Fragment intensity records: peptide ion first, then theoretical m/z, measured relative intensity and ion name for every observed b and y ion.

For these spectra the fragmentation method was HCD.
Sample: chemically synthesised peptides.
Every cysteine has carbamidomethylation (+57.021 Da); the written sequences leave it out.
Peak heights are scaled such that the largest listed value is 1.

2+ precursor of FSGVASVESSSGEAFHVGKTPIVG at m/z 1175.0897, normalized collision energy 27
292.129		0.15 "b3+"
385.245		0.58 "y4+"
462.235		0.19 "b5+"
486.292		0.12 "y5+"
671.409		0.36 "y7+"
770.477		0.17 "y8+"
777.378		0.16 "b8+"
907.536		0.29 "y9+"
944.476		0.21 "y19++"
979.995		0.24 "y20++"
982.971		0.60 "b20++"
1058.039		0.16 "y22++"
1088.039		0.78 "b22++"
1137.574		1.00 "b23++"
1398.738		0.27 "y14+"
1572.802		0.39 "y16+"
1579.702		0.22 "b16+"
1678.771		0.19 "b17+"
1701.844		0.27 "y17+"
1887.945		0.18 "y19+"

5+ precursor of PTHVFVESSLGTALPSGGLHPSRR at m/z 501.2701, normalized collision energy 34
175.119		0.12 "y1+"
199.108		0.01 "b2+"
291.655		0.02 "b5++"
326.686		0.01 "y5++"
336.167		0.03 "b3+"
341.190		0.02 "b6++"
355.197		0.17 "y10+++"
405.711		0.04 "b7++"
411.738		0.01 "y7++"
435.235		0.06 "b4+"
440.249		0.08 "y8++"
449.227		0.01 "b8++"
483.765		0.23 "y9++"
492.743		0.04 "b9++"
515.305		0.05 "y4+"
532.291		1.00 "y10++"
549.285		0.04 "b10++"
577.796		0.02 "b11++"
582.303		0.07 "b5+"
588.833		0.07 "y11++"
624.352		0.05 "y12++"
628.320		0.02 "b12++"
652.364		0.01 "y5+"
663.346		0.02 "b20+++"
674.876		0.02 "y13++"
681.372		0.06 "b6+"
703.387		0.05 "y14++"
759.929		0.02 "y15++"
803.445		0.06 "y16++"
810.414		0.06 "b7+"
812.422		0.01 "b16++"
897.446		0.02 "b8+"
984.479		0.04 "b9+"
1097.563		0.01 "b10+"
1154.584		0.01 "b11+"

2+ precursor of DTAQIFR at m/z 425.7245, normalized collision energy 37
175.119		0.82 "y1+"
217.082		0.29 "b2+"
288.119		0.03 "b3+"
322.187		0.59 "y2+"
416.178		0.01 "b4+"
435.271		0.76 "y3+"
563.330		0.67 "y4+"
634.367		1.00 "y5+"
735.415		0.02 "y6+"

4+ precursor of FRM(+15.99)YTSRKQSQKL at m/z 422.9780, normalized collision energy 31
132.102		0.32 "y1+"
152.592		0.03 "b2++"
226.110		0.22 "b3++"
238.147		0.02 "y4++"
260.197		0.36 "y2+"
304.177		0.68 "b2+"
307.641		0.02 "b4++"
325.530		0.04 "y8+++"
358.165		0.07 "b5++"
359.212		0.25 "y9+++"
405.541		0.03 "b9+++"
434.552		0.02 "b10+++"
451.212		0.57 "b3+"
462.578		0.04 "y11+++"
475.287		0.16 "y4+"
487.791		1.00 "y8++"
514.612		0.37 "y12+++"
519.937		0.21 "b12+++"
538.315		0.85 "y9++"
543.779		0.13 "b8++"
603.346		0.03 "y5+"
607.809		0.04 "b9++"
614.276		0.20 "b4+"
619.846		0.14 "y10++"
651.325		0.08 "b10++"
693.364		0.05 "y11++"
731.441		0.02 "y6+"

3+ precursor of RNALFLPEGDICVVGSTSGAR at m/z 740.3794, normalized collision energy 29
175.119		0.07 "y1+"
303.178		0.05 "y3+"
342.188		0.02 "b3+"
390.210		0.06 "y4+"
455.272		0.08 "b4+"
491.257		0.10 "y5+"
497.243		0.04 "y10++"
557.288		0.08 "b10++"
578.289		0.19 "y6+"
602.341		0.28 "b5+"
635.311		1.00 "y7+"
693.845		0.06 "b12++"
715.425		0.89 "b6+"
734.379		0.85 "y8+"
743.380		0.04 "b13++"
752.857		0.15 "y15++"
792.914		0.02 "b14++"
809.399		0.04 "y16++"
833.448		0.32 "y9+"
941.520		0.08 "b8+"
993.478		0.49 "y10+"
998.542		0.04 "b9+"
1106.562		0.05 "y11+"
1113.569		0.54 "b10+"
1226.653		0.18 "b11+"
1278.611		0.04 "y13+"
1386.683		0.05 "b12+"
1485.752		0.05 "b13+"
1504.706		0.03 "y15+"

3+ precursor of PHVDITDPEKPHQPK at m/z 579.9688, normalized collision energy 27
147.113		0.08 "y1+"
235.119		0.50 "b2+"
244.166		0.23 "y2+"
303.672		0.02 "y5++"
334.187		0.03 "b3+"
367.719		0.02 "y6++"
438.217		0.02 "b8++"
449.214		0.08 "b4+"
480.767		1.00 "y8++"
509.283		0.03 "y4+"
538.280		0.03 "y9++"
562.298		0.09 "b5+"
588.804		0.04 "y10++"
606.336		0.32 "y5+"
645.346		0.09 "y11++"
683.841		0.02 "b12++"
702.859		0.24 "y12++"
747.870		0.15 "b13++"
752.394		0.51 "y13++"
778.373		0.48 "b7+"
820.923		0.07 "y14++"
960.526		0.07 "y8+"
1004.468		0.12 "b9+"